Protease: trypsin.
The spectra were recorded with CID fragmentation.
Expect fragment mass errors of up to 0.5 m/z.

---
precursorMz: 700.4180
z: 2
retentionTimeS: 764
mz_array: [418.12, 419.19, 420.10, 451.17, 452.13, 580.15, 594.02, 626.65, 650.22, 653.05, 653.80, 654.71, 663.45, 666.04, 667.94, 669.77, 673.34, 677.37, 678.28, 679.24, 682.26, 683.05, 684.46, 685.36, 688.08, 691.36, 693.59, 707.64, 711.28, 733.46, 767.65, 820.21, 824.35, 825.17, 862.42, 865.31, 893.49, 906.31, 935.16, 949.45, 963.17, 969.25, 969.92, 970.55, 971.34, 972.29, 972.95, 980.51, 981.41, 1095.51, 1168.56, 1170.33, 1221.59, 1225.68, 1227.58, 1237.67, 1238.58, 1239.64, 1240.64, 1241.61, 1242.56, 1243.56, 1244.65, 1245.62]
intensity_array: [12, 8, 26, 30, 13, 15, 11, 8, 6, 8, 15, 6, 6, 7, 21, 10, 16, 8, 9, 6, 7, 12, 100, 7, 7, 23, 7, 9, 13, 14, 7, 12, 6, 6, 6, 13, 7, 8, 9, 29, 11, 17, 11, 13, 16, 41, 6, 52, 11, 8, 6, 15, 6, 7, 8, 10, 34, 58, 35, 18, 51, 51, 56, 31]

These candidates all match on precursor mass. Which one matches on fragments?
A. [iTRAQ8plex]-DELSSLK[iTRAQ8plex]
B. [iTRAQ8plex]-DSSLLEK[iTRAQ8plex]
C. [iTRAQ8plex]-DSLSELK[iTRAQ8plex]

Answer: B
Number of matched b and y ions: 4 for A, 10 for B and 7 for C.

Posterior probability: 95%
Explained peaks:
  980.51 y6
  451.17 y1
  949.45 b6
  420.10 b1
  691.36 parent-H2O++
  580.15 y2
  820.21 b5
  981.41 y6 M+1
  893.49 y5